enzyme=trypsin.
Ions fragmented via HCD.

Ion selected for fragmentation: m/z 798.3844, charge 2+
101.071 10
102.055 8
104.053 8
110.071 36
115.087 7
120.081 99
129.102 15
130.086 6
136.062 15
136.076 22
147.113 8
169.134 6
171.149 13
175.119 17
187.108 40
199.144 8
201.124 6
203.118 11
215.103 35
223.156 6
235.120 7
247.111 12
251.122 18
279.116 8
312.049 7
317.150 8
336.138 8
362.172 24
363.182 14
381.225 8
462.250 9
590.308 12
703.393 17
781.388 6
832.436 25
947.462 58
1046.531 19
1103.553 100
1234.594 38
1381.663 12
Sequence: DVFMGVDELQVGMR (99%)
Precursor error: +3.7 ppm; Share of listed intensity explained: 74%; Observed mass: 1594.754 Da; Residues whose order the peaks leave open: D1-V2, G12-M13
Annotation:
101.071 10 imm Q
102.055 8 imm E
104.053 8 imm M
110.071 36 unassigned
115.087 7 unassigned
120.081 99 imm F
129.102 15 unassigned
130.086 6 unassigned
136.062 15 unassigned
136.076 22 unassigned
147.113 8 unassigned
169.134 6 unassigned
171.149 13 unassigned
175.119 17 y1
187.108 40 a2
199.144 8 unassigned
201.124 6 unassigned
203.118 11 unassigned
215.103 35 b2
223.156 6 unassigned
235.120 7 unassigned
247.111 12 unassigned
251.122 18 internal FM-CO
279.116 8 internal FM
312.049 7 unassigned
317.150 8 unassigned
336.138 8 internal FMG
362.172 24 b3
363.182 14 y3
381.225 8 unassigned
462.250 9 y4
590.308 12 y5
703.393 17 y6
781.388 6 unassigned
832.436 25 y7
947.462 58 y8
1046.531 19 y9
1103.553 100 y10
1234.594 38 y11
1381.663 12 y12